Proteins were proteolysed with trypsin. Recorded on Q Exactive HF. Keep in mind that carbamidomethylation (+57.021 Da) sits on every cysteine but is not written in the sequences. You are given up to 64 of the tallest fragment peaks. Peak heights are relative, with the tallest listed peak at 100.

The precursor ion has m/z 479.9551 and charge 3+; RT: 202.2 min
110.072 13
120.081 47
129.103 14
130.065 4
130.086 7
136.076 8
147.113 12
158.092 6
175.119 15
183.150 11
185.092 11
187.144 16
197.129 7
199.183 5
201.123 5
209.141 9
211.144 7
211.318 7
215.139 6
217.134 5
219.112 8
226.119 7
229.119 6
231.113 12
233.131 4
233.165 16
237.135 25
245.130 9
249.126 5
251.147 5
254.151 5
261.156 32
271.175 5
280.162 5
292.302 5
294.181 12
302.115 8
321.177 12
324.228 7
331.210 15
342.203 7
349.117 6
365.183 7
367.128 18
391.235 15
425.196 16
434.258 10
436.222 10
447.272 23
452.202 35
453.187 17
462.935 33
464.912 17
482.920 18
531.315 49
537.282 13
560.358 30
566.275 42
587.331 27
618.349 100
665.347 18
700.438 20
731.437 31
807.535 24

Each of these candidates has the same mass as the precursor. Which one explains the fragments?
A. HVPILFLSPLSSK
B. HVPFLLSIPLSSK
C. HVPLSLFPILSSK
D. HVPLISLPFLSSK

A; HVPILFLSPLSSK. Number of matched b and y ions: 9 for A, 6 for B, 5 for C and 6 for D.

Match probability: 99%
Peak identities:
* 147.113 = y1
* 321.177 = y3
* 434.258 = y4
* 531.315 = y5
* 618.349 = y6
* 731.437 = y7
* 237.135 = b2
* 447.272 = b4
* 560.358 = b5
* 129.103 = y1-H2O
* 130.086 = y1-NH3
* 209.141 = a2
* 324.228 = internal PIL
* 110.072 = Imm-H
* 120.081 = Imm-F